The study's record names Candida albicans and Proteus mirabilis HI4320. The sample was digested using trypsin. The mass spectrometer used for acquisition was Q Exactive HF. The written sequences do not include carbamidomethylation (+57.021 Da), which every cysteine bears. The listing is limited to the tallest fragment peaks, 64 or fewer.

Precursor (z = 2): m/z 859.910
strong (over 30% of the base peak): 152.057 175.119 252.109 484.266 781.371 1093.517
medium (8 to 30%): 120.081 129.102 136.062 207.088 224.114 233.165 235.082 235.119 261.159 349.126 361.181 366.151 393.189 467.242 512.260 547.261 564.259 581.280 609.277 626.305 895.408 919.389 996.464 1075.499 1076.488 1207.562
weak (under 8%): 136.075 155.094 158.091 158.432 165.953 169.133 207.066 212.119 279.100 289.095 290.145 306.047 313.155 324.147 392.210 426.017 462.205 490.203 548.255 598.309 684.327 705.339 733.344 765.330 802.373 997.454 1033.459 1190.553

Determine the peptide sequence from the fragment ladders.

The precursor sits at m/z 859.910 with charge 2+, so the neutral mass is 1717.805 Da.

y ladder (C-terminus first), start = water + proton (19.018):
y1 175.119: +156.101 = R
y2 290.145: +115.026 = D
y3 361.181: +71.036 = A
y4 547.261: +186.080 = W
y5 684.327: +137.066 = H
y6 781.371: +97.044 = P
y7 895.408: +114.037 = N
y8 996.464: +101.056 = T
y9 1093.517: +97.053 = P
y10 1207.562: +114.045 = N
Subtracting the last y ion from MH+: 511.25 = a gap that this step does not resolve

With a proton (1.007) as the starting point, the b ladder from the N-terminus reads:
b2 261.159: +260.152 = possibly F + L/I
b4 512.260: +251.101 = possibly H + N
b5 626.305: +114.045 = N

That gives <gap 260.152><gap 251.101>NPTNPHWADR; these steps do not settle the rest.

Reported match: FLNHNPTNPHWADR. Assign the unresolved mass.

260.152 Da is FL, whose residues add up to 260.152.
251.101 Da is NH, whose residues add up to 251.102.
Total: 1717.807 Da calculated, 1717.805 Da from the precursor.

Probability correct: 99%
Labelled peaks:
120.08 → immonium F
158.09 → y1-17
175.12 → y1
224.11 → internal NH-28
233.17 → a2
235.12 → internal PH
252.11 → internal NH
261.16 → b2
290.15 → y2
324.15 → internal HW
361.18 → y3
366.15 → internal NHN
484.27 → a4
512.26 → b4
547.26 → y4
598.31 → a5
609.28 → b5-17
626.31 → b5
684.33 → y5
705.34 → b6-18
733.34 → internal PTNPHW
781.37 → y6
895.41 → y7
996.46 → y8
1075.50 → y9-18
1076.49 → y9-17
1093.52 → y9
1207.56 → y10